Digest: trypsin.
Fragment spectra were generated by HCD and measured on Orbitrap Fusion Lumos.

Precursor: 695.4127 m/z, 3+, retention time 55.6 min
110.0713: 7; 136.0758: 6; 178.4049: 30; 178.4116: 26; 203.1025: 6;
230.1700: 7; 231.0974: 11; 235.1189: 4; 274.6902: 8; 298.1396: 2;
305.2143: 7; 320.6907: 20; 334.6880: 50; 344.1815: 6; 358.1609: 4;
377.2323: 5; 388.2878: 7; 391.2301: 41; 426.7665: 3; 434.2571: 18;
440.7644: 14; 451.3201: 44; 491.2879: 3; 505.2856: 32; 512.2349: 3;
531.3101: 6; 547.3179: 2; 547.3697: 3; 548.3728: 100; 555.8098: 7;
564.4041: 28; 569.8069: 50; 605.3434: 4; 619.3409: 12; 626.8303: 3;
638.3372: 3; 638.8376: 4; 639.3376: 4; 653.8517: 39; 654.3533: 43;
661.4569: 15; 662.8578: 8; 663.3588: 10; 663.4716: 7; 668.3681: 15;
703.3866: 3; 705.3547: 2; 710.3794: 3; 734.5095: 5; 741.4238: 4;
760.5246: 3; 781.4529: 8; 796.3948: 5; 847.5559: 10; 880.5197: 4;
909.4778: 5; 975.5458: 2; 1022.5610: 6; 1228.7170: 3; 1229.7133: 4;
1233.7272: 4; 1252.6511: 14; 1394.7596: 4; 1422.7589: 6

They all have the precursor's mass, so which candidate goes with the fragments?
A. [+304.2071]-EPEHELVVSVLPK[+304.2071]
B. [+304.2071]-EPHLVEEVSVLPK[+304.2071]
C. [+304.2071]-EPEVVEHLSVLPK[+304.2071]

Result: B, [+304.2071]-EPHLVEEVSVLPK[+304.2071]. Matched b and y fragment ions: 11 for A, 18 for B and 10 for C.

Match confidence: 0.99
Annotated peaks: imm H = 110.0713, PH internal = 235.1189, y2^2 = 274.6902, tag ion = 305.2143, b3^2 = 334.6880, VEE internal = 358.1609, b4^2 = 391.2301, b1 = 434.2571, b5^2 = 440.7644, y1 = 451.3201, b6^2 = 505.2856, b2 = 531.3101, y2 = 548.3728, b7^2 = 569.8069, b8^2 = 619.3409, b9-H2O^2 = 653.8517, b9-H2O^2 iso1 = 654.3533, y3 = 661.4569, b9^2 = 662.8578, b9^2 iso1 = 663.3588, b3 = 668.3681, b10-H2O^2 = 703.3866, PHLVEE internal = 705.3547, y4 = 760.5246, b4 = 781.4529, y5 = 847.5559, b5 = 880.5197